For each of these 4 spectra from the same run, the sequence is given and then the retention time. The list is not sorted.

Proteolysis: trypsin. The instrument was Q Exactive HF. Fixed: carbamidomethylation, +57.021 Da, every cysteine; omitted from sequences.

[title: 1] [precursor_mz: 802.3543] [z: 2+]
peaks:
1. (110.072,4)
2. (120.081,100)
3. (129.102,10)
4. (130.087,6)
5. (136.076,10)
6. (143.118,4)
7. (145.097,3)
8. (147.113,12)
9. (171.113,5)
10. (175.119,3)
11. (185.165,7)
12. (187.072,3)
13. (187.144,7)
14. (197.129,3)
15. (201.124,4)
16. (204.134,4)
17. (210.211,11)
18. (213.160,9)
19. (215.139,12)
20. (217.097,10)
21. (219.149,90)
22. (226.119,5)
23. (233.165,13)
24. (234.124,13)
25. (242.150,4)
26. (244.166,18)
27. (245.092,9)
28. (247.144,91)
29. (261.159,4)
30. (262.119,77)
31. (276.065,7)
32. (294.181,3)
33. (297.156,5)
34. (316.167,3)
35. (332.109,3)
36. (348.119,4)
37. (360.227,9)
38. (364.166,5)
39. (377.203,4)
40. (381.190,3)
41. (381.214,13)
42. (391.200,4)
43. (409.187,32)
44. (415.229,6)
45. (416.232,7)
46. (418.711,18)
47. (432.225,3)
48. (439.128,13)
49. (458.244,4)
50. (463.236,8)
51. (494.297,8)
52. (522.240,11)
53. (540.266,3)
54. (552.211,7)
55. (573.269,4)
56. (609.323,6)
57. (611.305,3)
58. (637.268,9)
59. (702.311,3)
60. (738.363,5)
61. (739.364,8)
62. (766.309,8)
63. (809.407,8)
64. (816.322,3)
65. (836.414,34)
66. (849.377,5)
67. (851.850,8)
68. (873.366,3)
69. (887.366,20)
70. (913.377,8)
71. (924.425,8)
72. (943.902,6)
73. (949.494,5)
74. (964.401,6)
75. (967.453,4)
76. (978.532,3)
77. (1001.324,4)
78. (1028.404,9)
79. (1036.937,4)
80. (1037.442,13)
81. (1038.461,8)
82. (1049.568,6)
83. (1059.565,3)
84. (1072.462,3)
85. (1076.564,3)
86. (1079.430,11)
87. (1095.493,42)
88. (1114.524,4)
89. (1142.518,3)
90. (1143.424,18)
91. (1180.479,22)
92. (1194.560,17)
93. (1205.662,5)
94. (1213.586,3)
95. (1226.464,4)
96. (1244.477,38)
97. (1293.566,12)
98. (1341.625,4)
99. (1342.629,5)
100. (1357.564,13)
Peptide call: VFITDN(deam)FEDMM(ox)PK, good
Explained peaks:
* 120.08 = immonium F
* 129.10 = y1-H2O
* 130.09 = y1-NH3
* 147.11 = y1
* 219.15 = a2
* 244.17 = y2
* 247.14 = b2
* 332.11 = int. TDN(deam)
* 360.23 = b3
* 391.20 = y3
* 458.24 = y4-CH4SO
* 522.24 = y4
* 573.27 = y5-CH4SO
* 637.27 = y5
* 702.31 = y6-CH4SO
* 766.31 = y6
* 849.38 = y7-CH4SO
* 913.38 = y7
* 964.40 = y8-CH4SO
* 1028.40 = y8
* 1079.43 = y9-CH4SO
* 1143.42 = y9
* 1180.48 = y10-CH4SO
* 1226.46 = y10-H2O
* 1244.48 = y10
* 1293.57 = y11-CH4SO
* 1357.56 = y11
Recorded at 62.4 min

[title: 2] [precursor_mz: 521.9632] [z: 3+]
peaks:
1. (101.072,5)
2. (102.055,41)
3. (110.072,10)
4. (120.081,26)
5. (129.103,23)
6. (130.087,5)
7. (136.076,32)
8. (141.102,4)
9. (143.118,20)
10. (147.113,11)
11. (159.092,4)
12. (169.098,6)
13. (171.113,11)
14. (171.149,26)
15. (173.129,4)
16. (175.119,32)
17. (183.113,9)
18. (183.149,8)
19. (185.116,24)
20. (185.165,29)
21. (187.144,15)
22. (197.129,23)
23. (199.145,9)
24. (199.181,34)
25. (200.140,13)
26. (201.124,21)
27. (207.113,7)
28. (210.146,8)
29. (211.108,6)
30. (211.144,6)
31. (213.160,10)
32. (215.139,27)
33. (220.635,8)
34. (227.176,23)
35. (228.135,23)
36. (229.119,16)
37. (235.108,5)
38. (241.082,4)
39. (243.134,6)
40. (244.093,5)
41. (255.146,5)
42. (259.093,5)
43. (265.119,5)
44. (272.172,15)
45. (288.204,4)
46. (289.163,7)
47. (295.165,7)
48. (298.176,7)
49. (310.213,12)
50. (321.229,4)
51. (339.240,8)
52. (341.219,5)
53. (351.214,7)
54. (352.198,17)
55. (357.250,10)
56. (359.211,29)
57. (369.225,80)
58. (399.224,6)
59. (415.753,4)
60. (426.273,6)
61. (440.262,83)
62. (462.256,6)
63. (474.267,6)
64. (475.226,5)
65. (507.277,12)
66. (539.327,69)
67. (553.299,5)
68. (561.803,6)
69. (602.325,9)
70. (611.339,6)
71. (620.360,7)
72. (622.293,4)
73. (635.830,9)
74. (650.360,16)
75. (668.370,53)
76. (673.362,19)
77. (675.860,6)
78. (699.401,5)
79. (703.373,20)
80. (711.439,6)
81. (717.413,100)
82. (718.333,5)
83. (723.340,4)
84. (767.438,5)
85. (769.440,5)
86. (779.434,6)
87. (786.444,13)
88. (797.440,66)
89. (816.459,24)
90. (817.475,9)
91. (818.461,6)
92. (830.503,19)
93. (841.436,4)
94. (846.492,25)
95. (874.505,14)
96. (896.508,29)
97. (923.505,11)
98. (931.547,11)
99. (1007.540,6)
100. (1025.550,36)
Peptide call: KPLSLEEVEVAPPR, firm
Explained peaks:
* 102.06 = immonium E
* 175.12 = y1
* 185.12 = y3²⁺
* 220.64 = y4²⁺
* 255.15 = y2-NH3
* 272.17 = y2
* 298.18 = int. PLS
* 321.23 = b3-H2O
* 339.24 = b3
* 351.21 = y3-H2O
* 352.20 = y3-NH3
* 369.23 = y3
* 399.22 = b7²⁺
* 426.27 = b4
* 440.26 = y4
* 539.33 = y5
* 650.36 = y6-H2O
* 668.37 = y6
* 767.44 = y7
* 779.43 = b7-H2O
* 797.44 = b7
* 896.51 = b8
* 1007.54 = b9-H2O
* 1025.55 = b9
Recorded at 40.8 min

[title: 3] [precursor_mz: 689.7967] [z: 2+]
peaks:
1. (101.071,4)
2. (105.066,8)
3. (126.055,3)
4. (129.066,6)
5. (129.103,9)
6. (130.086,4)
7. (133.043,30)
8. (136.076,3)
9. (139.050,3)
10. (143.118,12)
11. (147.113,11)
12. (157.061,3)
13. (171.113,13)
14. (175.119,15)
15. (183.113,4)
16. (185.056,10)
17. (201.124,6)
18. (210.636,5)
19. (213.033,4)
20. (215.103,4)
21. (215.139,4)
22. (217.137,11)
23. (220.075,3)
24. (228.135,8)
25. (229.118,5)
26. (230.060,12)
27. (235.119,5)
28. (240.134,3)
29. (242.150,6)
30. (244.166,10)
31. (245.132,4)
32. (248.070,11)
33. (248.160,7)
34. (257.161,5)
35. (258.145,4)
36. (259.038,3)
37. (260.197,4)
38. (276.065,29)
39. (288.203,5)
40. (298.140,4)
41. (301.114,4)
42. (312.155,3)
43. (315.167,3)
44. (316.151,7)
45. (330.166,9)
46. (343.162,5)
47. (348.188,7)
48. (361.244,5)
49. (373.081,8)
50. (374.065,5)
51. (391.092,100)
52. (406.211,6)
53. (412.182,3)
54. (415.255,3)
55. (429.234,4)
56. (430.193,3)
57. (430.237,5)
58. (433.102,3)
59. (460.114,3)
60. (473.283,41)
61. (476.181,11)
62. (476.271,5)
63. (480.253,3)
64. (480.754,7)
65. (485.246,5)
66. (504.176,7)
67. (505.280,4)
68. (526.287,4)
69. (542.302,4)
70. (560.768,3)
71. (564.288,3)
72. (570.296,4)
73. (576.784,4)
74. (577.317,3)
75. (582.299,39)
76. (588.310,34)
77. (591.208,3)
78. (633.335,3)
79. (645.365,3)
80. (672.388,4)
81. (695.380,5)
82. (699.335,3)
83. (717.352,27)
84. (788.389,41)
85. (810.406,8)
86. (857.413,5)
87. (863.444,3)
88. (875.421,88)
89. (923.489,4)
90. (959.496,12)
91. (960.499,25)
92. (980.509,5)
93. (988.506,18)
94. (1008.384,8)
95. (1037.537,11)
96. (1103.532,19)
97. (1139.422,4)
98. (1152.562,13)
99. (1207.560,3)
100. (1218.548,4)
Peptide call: CDDLSAEN(deam)GQLR, firm
Explained peaks:
* 101.07 = immonium Q
* 133.04 = a1
* 175.12 = y1
* 183.11 = int. LS-H2O
* 201.12 = int. LS
* 229.12 = int. DL
* 242.15 = int. QL
* 248.07 = a2
* 276.07 = b2
* 288.20 = y2
* 298.14 = int. DLS-H2O
* 301.11 = int. N(deam)GQ
* 316.15 = int. DLS
* 373.08 = b3-H2O
* 391.09 = b3
* 473.28 = y4
* 476.18 = a4
* 504.18 = b4
* 588.31 = y5
* 591.21 = b5
* 699.34 = y6-H2O
* 717.35 = y6
* 788.39 = y7
* 857.41 = y8-H2O
* 875.42 = y8
* 988.51 = y9
* 1103.53 = y10
Recorded at 26.5 min

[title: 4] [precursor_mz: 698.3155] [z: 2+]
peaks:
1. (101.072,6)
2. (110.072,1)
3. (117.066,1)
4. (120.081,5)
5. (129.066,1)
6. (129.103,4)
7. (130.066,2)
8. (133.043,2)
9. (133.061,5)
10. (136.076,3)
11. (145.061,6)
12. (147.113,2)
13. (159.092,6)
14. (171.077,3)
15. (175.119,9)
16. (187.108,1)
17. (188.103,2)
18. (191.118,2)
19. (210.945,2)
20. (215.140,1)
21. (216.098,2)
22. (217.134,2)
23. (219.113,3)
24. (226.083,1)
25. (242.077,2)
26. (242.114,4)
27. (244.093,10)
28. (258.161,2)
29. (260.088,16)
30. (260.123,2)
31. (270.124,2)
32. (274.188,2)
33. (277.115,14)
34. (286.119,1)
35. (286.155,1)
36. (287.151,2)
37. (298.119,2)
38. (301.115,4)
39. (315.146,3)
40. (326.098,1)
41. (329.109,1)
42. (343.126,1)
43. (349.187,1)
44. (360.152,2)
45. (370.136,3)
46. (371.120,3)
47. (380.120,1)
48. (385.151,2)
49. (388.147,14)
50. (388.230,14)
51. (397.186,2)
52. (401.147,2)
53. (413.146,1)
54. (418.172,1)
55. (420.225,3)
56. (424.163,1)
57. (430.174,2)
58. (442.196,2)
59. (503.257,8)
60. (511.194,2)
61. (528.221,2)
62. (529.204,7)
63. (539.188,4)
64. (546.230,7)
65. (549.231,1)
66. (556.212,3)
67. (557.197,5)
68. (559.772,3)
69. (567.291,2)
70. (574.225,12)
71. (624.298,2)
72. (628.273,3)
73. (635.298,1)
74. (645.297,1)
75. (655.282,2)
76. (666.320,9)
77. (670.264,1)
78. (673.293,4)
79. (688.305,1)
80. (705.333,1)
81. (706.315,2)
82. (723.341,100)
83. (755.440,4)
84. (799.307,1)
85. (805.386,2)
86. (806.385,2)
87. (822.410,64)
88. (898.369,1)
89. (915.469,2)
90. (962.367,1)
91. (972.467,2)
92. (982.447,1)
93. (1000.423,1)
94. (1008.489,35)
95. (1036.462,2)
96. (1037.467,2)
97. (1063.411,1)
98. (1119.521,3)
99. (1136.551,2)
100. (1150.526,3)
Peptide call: SGDQWVGYDNVR, firm
Explained peaks:
* 101.07 = immonium Q
* 117.07 = a2
* 136.08 = immonium Y
* 145.06 = b2
* 159.09 = immonium W
* 175.12 = y1
* 216.10 = int. DQ-CO
* 242.08 = b3-H2O
* 244.09 = int. DQ
* 258.16 = int. WV-CO
* 260.09 = b3
* 274.19 = y2
* 286.16 = int. WV
* 287.15 = int. QW-CO
* 301.12 = int. GDQ
* 315.15 = int. QW
* 360.15 = a4
* 370.14 = b4-H2O
* 371.12 = b4-NH3
* 388.15 = b4
* 388.23 = y3
* 430.17 = int. DQW
* 503.26 = y4
* 546.23 = a5
* 556.21 = b5-H2O
* 557.20 = b5-NH3
* 559.77 = y9-H2O²⁺
* 574.23 = b5
* 645.30 = a6
* 655.28 = b6-H2O
* 666.32 = y5
* 673.29 = b6
* 705.33 = y6-H2O
* 706.32 = y6-NH3
* 723.34 = y6
* 805.39 = y7-NH3
* 806.39 = y7-NH3 13C
* 822.41 = y7
* 1008.49 = y8
* 1119.52 = y9-NH3
* 1136.55 = y9
Recorded at 37.8 min